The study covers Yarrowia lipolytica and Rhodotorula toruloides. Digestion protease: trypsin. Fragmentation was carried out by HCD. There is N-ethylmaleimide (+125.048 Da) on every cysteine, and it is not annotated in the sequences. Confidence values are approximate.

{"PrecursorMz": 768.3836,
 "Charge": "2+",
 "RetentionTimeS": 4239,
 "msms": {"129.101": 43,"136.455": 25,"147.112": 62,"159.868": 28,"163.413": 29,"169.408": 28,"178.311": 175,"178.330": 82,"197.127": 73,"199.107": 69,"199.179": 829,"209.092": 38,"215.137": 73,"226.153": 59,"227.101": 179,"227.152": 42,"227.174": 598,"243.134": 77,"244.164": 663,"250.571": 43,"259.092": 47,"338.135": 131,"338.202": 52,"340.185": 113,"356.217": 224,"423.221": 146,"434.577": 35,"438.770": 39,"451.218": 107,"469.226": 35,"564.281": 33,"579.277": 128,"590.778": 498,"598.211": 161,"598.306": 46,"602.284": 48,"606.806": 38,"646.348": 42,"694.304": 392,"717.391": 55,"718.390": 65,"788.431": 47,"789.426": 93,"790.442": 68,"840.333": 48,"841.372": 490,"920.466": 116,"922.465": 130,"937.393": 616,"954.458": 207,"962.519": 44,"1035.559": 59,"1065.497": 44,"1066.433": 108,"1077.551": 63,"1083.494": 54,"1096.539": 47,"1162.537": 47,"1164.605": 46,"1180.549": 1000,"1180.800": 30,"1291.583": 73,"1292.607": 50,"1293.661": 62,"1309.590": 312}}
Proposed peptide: LIEPEIFN[+0.9840]GYDPK [firm]
Monoisotopic mass: 1534.7555 Da
Precursor mass error: -1.9 ppm
Intensity explained: 68%
Cleavages seen: 9 of 12
Neutral mass: 1534.753 Da
Ions assigned: 147.112: y1 | 244.164: y2 | 579.277: y5 | 694.304: y6 | 841.372: y7 | 954.458: y8 | 1083.494: y9 | 1180.549: y10 | 590.778: y10 2+ | 1309.590: y11 | 227.174: b2 | 356.217: b3 | 1292.607: b11 | 129.101: y1-H2O | 226.153: y2-H2O | 1065.497: y9-H2O | 1162.537: y10-H2O | 1291.583: y11-H2O | 338.202: b3-H2O | 199.179: a2 | 199.107: int. EP-CO | 209.092: int. EP-H2O | 215.137: int. IE-CO | 227.101: int. EP | 243.134: int. IE | 340.185: int. IEP | 469.226: int. IEPE | 602.284: int. PEIFN[+0.9840]